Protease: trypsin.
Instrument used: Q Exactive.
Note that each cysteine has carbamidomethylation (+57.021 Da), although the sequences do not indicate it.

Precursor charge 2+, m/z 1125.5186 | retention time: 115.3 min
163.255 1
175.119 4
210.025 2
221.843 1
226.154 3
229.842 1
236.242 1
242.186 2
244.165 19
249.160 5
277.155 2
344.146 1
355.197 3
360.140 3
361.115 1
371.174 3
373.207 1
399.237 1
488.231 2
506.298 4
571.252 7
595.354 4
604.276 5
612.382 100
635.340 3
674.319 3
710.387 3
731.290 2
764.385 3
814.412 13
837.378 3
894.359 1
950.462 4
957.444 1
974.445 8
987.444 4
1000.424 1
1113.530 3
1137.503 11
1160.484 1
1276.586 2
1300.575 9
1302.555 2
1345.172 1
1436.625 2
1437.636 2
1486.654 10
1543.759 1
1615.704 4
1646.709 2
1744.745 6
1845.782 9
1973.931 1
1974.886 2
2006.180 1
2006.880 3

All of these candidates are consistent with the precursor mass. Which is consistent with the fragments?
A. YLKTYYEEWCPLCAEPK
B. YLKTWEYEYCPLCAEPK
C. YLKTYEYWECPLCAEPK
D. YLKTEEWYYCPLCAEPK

Result: D, YLKTEEWYYCPLCAEPK.

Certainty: firm
Matched peaks: 244.165 is y2 | 814.412 is y7 | 1137.503 is y9 | 1486.654 is y11 | 1300.575 is y10 | 1845.782 is y14 | 974.445 is y8 | 571.252 is int PLCAE | 1744.745 is y13 | 249.160 is a2 | 604.276 is y5 | 1615.704 is y12 | 987.444 is y15(2+) | 950.462 is b7 | 506.298 is b4 | 2006.880 is b15 | 1113.530 is b8 | 355.197 is y3-H2O | 764.385 is b6 | 371.174 is int CPL | 226.154 is y2-H2O | 635.340 is b5 | 360.140 is int TEE | 277.155 is b2 | 1437.636 is b10+i | 1436.625 is b10 | 1276.586 is b9 | 242.186 is int LK | 361.115 is int CAE | 373.207 is y3